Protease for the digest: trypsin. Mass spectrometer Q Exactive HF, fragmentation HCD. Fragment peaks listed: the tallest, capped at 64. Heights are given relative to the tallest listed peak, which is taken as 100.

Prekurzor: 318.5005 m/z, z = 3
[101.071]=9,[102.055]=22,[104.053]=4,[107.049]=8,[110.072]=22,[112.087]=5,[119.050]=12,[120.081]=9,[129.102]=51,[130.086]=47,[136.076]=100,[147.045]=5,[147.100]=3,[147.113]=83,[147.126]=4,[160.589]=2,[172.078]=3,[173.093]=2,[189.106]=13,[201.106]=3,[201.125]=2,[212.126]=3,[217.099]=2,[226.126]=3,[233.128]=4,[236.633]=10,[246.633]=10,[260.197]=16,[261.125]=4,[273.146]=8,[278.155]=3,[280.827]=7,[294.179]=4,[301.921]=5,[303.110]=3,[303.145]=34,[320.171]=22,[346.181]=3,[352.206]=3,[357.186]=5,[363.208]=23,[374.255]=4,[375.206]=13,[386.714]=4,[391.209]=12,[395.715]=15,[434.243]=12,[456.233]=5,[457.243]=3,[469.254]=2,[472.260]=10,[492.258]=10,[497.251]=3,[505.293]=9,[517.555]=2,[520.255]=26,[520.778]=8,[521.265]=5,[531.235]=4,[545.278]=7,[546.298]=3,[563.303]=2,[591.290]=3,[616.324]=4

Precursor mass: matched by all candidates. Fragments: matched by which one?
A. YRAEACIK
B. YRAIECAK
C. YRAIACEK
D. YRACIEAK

A: YRAEACIK. Matched b and y ions: 10 for A, 5 for B, 5 for C and 5 for D.

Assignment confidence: 0.99
Identified fragments:
- 102.06: Imm-E
- 112.09: Imm-R-NH3
- 129.10: y_1-H2O
- 130.09: y_1-NH3
- 136.08: Imm-Y
- 147.11: y_1
- 160.59: b_2++
- 189.11: int CI-CO
- 217.10: int CI
- 260.20: y_2
- 303.15: b_2-NH3
- 320.17: b_2
- 346.18: y_3-NH3
- 357.19: int RAE
- 363.21: y_3
- 386.71: y_7-H2O++
- 391.21: b_3
- 395.72: y_7++
- 434.24: y_4
- 492.26: a_4
- 520.26: b_4
- 545.28: y_5-H2O
- 591.29: b_5